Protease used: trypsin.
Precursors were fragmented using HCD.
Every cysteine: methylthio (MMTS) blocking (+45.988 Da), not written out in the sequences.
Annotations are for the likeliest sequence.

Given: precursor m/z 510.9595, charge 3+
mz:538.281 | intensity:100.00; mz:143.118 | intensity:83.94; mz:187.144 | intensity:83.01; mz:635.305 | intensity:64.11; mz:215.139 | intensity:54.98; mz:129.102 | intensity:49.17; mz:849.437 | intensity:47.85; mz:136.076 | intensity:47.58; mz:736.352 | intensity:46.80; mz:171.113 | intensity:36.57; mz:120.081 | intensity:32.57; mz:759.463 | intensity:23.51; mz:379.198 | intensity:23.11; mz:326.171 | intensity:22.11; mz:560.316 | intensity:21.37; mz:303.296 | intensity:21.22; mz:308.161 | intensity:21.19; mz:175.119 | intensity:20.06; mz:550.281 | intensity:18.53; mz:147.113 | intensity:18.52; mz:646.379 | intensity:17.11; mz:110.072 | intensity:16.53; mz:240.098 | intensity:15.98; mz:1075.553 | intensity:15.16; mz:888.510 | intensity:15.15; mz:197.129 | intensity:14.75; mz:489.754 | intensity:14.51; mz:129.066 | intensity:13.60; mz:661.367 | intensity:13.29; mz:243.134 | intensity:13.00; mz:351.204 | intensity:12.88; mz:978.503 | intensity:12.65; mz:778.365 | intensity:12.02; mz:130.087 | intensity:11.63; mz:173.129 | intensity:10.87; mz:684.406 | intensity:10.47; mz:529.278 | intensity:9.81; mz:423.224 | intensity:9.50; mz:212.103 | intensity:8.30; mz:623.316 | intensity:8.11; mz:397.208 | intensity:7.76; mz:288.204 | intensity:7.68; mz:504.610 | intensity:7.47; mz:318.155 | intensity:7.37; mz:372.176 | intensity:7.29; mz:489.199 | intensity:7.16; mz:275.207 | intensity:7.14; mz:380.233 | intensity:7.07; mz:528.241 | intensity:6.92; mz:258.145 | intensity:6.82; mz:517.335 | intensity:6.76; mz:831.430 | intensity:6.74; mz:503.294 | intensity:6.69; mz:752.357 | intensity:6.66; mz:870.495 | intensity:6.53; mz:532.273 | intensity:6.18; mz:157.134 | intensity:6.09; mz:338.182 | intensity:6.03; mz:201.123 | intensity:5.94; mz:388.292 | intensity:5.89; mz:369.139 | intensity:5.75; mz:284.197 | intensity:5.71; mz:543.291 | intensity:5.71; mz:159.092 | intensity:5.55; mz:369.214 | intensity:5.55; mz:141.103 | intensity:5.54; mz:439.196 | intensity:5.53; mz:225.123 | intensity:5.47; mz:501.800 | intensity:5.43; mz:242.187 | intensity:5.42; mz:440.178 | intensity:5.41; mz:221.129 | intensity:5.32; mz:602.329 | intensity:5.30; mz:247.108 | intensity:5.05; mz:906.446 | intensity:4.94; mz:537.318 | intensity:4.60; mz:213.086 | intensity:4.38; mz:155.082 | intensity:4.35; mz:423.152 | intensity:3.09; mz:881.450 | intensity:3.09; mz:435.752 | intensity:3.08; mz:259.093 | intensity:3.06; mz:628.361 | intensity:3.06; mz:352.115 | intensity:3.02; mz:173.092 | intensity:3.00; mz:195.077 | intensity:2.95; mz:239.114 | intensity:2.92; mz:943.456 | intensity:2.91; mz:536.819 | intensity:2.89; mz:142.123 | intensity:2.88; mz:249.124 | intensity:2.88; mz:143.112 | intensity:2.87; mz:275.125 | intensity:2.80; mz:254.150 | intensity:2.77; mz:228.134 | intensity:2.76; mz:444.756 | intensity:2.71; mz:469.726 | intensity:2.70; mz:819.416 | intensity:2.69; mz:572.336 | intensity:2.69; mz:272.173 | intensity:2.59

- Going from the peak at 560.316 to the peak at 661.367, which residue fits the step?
  Between the peaks lies a gap of 101.051, matching threonine (T), for which the residue mass is 101.048.

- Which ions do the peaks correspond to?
  136.076: immonium Y; 175.119: y1; 187.144: a2; 197.129: b2-18; 215.139: b2; 380.233: int. KPPG; 489.754: y9^2+; 503.294: y4; 529.278: y10-18^2+; 538.281: y10^2+; 543.291: y5-17; 560.316: y5; 602.329: y11^2+; 628.361: b12^2+; 661.367: y6; 881.450: y8; 978.503: y9; 1075.553: y10

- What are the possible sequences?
  TLLKPPGYTGNLTR, 0.99

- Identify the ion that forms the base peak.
  That peak, m/z 538.281, is y10^2+: the last 10 residues (PPGYTGNLTR), charge 2+.

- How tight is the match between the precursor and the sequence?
  Calculated m/z: 510.9595; error: +0.1 ppm.

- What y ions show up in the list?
  y1, y4, y5, y6, y8, y9, y10 and y11.

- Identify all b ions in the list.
  b2 and b12.